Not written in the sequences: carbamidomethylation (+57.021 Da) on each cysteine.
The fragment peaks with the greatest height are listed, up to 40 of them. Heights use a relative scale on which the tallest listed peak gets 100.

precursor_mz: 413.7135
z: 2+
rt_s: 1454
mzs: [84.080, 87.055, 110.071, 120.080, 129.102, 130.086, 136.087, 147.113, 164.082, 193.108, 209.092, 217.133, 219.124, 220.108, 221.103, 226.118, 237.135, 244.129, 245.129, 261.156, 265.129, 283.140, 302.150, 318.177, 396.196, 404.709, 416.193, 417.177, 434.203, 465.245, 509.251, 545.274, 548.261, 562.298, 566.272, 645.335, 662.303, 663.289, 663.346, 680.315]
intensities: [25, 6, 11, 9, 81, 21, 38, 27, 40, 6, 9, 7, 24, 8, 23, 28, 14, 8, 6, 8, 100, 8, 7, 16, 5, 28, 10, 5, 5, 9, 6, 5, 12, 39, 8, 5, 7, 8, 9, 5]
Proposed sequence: (+26.02)-HTPFGNK
How sure: 85%
Could also be: something unlisted (15%)
Modifications: an acetaldehyde adduct on the N-terminus; Theoretical neutral mass: 825.4133 Da; Explained intensity: 82%; Bond coverage: 6 of 6; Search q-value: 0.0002; Observed mass: 825.412 Da; Residues whose order the peaks leave open: none
Interpreted peaks:
- immonium K-NH3, 84.080
- immonium N, 87.055
- immonium H, 110.071
- immonium F, 120.080
- y1-H2O+, 129.102
- y1-NH3+, 130.086
- a1+, 136.087
- y1+, 147.113
- b1+, 164.082
- int. PF-CO, 217.133
- a2+, 237.135
- y2-NH3+, 244.129
- int. PF, 245.129
- y2+, 261.156
- b2+, 265.129
- int. PFG, 302.150
- y3+, 318.177
- parent-H2O++, 404.709
- int. PFGN, 416.193
- y4+, 465.245
- b4+, 509.251
- y5-NH3+, 545.274
- b5-H2O+, 548.261
- y5+, 562.298
- b5+, 566.272
- y6-H2O+, 645.335
- b6-H2O+, 662.303
- b6-NH3+, 663.289
- y6+, 663.346
- b6+, 680.315

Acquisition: Source organism: Prevotella intermedia ATCC 25611 = DSM 20706. Conditions of this sample: strain: ATCC 25611. The digesting enzyme was trypsin. The instrument used was Orbitrap Fusion Lumos.